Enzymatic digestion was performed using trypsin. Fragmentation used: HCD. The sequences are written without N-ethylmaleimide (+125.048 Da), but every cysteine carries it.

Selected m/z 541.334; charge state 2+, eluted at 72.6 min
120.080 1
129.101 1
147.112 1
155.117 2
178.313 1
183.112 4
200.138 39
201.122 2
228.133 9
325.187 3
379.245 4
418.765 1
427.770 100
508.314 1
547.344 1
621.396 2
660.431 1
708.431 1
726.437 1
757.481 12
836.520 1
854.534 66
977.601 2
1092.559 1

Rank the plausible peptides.
NLPPLSILSK [confident]

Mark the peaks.
  129.10 y1-H2O
  147.11 y1
  183.11 internal-LS-H2O
  200.14 a2
  201.12 internal-LS
  228.13 b2
  325.19 b3
  379.25 y7^2
  418.77 y8-H2O^2
  427.77 y8^2
  508.31 internal-PPLSI
  547.34 y5
  621.40 internal-PPLSIL
  660.43 y6
  757.48 y7
  836.52 y8-H2O
  854.53 y8

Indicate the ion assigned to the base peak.
The signal at m/z 427.770 corresponds to y8^2, namely the last 8 residues (PPLSILSK), charge 2+.

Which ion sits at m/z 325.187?
m/z 325.187 corresponds to b3, i.e. the first 3 residues (NLP), charge 1+.

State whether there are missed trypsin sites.
Missed sites: 0.

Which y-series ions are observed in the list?
y1, y5, y6, y7 and y8.